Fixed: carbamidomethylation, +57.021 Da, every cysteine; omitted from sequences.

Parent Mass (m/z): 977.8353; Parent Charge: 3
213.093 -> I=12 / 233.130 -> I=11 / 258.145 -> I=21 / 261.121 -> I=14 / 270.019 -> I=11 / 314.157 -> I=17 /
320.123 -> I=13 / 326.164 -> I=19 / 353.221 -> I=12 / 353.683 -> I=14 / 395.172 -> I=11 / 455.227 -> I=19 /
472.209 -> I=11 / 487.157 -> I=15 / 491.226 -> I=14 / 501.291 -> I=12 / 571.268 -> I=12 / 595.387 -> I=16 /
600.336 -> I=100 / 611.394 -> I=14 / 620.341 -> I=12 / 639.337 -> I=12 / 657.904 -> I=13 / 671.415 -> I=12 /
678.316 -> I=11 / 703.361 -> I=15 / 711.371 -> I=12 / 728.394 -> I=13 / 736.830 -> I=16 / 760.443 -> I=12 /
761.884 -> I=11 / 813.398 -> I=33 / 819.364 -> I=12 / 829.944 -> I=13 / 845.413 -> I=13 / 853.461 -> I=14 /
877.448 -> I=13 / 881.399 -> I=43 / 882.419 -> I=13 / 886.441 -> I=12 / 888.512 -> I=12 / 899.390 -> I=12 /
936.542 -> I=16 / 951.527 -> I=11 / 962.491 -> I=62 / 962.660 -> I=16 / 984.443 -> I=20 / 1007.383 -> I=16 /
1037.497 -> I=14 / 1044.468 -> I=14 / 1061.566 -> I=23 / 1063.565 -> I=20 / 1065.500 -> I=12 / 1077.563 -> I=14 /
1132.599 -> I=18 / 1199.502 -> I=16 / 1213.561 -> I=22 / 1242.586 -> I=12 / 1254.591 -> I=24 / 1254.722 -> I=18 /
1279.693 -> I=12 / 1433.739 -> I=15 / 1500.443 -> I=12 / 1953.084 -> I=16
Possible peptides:
1) MTVPTPGQDGVEYPILTAVSFQPLDQK: 60%
Measured neutral mass: 2930.484 Da
Fragment assignments: {"y2-NH3": 258.145, "b3-H2O": 314.157, "y5": 600.336, "y6-NH3": 711.371, "y6": 728.394, "y8": 962.491, "b10": 984.443, "y9": 1061.566, "b11-H2O": 1065.500, "y10": 1132.599}

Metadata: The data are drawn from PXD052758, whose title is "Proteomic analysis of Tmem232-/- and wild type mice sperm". The analysed material came from Mus musculus. Experimental condition: material: sperm from caudal epididymis; time: 8 weeks old; multiplexed genotypes: Tmem232 knockout and wild type. Digestion of the proteins employed trypsin. MS instrument: timsTOF Pro. Where isotope peaks gave a fragment's charge, it was converted to its singly charged m/z.